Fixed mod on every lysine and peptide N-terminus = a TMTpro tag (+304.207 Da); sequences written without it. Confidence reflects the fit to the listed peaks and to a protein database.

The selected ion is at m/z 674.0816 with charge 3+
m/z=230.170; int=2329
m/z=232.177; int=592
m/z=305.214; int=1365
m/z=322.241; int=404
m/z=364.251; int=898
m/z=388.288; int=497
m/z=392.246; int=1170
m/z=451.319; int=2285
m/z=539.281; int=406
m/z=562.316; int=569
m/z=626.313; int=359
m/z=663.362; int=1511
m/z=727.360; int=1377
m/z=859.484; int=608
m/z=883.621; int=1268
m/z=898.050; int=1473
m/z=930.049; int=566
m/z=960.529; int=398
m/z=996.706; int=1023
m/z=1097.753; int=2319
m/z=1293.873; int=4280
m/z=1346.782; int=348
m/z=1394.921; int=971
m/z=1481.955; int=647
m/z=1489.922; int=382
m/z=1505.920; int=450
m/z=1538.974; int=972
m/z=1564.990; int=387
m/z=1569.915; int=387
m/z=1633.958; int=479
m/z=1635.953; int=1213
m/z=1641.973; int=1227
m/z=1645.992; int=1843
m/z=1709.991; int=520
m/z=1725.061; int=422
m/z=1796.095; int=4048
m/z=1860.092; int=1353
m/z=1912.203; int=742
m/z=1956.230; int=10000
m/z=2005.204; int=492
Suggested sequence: SM[Oxidation]STPVTLKK - confident
Modifications: oxidation on M2 | Intensity explained: 43% | Backbone bonds with an ion: 8 of 9 | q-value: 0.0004 | Neutral mass: 2019.223 Da | Order not fixed by the main ion series: P5-V6
Fragment ions:
305.214 → cleaved tag
364.251 → a1
392.246 → b1
451.319 → y1
539.281 → b2
562.316 → b3-CH4SO
626.313 → b3
663.362 → b4-CH4SO
727.360 → b4
859.484 → b6-CH4SO
883.621 → y2
960.529 → b7-CH4SO
996.706 → y3
1097.753 → y4
1293.873 → y6
1394.921 → y7
1481.955 → y8
1505.920 → b9-CH4SO
1564.990 → y9-CH4SO
1569.915 → b9

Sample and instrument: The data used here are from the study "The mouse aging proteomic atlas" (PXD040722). The sample was prepared from Mus musculus. Conditions of this sample: strain: C57BL/6J; genotype: wild type; mixed in run: ages 6, 15, 24 and 30 months. Digestion of the proteins employed trypsin. Spectra from Orbitrap Fusion Lumos.